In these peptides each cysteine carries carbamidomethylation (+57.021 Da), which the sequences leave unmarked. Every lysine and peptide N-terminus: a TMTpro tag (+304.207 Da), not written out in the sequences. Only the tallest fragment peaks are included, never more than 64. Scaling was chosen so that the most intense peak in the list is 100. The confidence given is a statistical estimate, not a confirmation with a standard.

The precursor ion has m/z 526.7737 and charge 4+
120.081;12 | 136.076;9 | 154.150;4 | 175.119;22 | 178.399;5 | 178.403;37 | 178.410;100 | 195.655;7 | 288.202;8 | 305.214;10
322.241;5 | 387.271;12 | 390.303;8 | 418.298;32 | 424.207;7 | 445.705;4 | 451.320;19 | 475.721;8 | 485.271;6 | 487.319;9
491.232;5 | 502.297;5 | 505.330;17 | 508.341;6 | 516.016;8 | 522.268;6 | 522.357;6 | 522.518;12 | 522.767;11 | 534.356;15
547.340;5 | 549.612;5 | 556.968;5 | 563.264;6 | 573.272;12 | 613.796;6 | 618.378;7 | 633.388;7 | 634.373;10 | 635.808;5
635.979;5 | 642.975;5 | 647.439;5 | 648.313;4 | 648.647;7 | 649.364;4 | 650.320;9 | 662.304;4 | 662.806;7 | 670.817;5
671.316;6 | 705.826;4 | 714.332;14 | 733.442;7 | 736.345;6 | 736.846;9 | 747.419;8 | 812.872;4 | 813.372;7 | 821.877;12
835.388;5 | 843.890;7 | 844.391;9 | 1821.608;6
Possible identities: {"ISQSNYIPTQQDVLR plus a calcium ion in place of two protons (+37.947 Da), site not determined": "90%"}
Source protein: Guanine nucleotide-binding protein G(i) subunit alpha-3 (GNAI3, P08754); Precursor neutral mass: 2103.066 Da
Fragment annotation:
120.081;12 [none] | 136.076;9 [imm(Y)] | 154.150;4 [none] | 175.119;22 [y(1)] | 178.399;5 [none] | 178.403;37 [none] | 178.410;100 [none] | 195.655;7 [none] | 288.202;8 [y(2)] | 305.214;10 [intact tag]
322.241;5 [none] | 387.271;12 [y(3)] | 390.303;8 [a(1)] | 418.298;32 [b(1)] | 424.207;7 [none] | 445.705;4 [none] | 451.320;19 [none] | 475.721;8 [none] | 485.271;6 [none] | 487.319;9 [b(2)-H2O]
491.232;5 [none] | 502.297;5 [none] | 505.330;17 [b(2)] | 508.341;6 [none] | 516.016;8 [none] | 522.268;6 [prec-H2O 4+] | 522.357;6 [none] | 522.518;12 [prec-NH3 4+] | 522.767;11 [prec-NH3 4+ isotope] | 534.356;15 [none]
547.340;5 [none] | 549.612;5 [none] | 556.968;5 [none] | 563.264;6 [none] | 573.272;12 [none] | 613.796;6 [none] | 618.378;7 [none] | 633.388;7 [b(3)] | 634.373;10 [none] | 635.808;5 [y(10) 2+]
635.979;5 [none] | 642.975;5 [none] | 647.439;5 [none] | 648.313;4 [none] | 648.647;7 [none] | 649.364;4 [none] | 650.320;9 [none] | 662.304;4 [none] | 662.806;7 [none] | 670.817;5 [none]
671.316;6 [none] | 705.826;4 [none] | 714.332;14 [none] | 733.442;7 [none] | 736.345;6 [y(12) 2+] | 736.846;9 [y(12) 2+ isotope] | 747.419;8 [none] | 812.872;4 [none] | 813.372;7 [none] | 821.877;12 [none]
835.388;5 [none] | 843.890;7 [y(14) 2+] | 844.391;9 [y(14) 2+ isotope] | 1821.608;6 [none]

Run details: Sample organism: Homo sapiens. Cleavage enzyme: trypsin. Data were collected with HCD fragmentation on Orbitrap Fusion Lumos.